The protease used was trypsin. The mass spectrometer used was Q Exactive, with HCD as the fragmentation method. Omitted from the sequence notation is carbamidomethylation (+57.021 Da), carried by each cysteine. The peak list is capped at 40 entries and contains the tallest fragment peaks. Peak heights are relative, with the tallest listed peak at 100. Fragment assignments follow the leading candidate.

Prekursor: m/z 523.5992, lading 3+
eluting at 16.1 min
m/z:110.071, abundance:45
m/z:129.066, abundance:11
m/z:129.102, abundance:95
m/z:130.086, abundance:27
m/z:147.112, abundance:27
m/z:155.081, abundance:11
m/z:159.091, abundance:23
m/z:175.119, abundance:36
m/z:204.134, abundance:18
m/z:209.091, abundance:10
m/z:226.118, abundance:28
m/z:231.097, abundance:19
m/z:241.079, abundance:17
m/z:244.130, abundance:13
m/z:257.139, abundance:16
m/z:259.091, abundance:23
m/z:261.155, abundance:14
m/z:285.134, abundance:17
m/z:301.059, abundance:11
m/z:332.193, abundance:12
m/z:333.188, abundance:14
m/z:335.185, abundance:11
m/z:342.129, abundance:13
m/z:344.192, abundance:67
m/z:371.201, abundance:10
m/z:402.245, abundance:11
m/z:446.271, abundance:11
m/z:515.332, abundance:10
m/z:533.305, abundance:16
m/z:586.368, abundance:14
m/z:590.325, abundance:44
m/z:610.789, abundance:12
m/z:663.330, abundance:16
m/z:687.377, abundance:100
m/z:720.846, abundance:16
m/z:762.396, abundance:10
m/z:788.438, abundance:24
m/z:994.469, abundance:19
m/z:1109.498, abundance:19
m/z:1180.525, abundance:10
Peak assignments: y1 +K 147.11; y2 +N 261.16; y3 +A 332.19; y12++ 663.33; y13++ +D 720.85; b2 +KD 244.13; y1-H2O 129.10; y1-NH3 130.09; b2-H2O 226.12; b11-NH3++ 610.79; int. DVR 371.20; immonium W 159.09
Candidate: KDVRPPAGWDDANK - highly likely
Formula: C68H105N21O22; Precursor error: +0.9 ppm; Cleavages seen: 5 of 13; Precursor neutral mass: 1567.776 Da; Order not shown by the fragments: V3-D11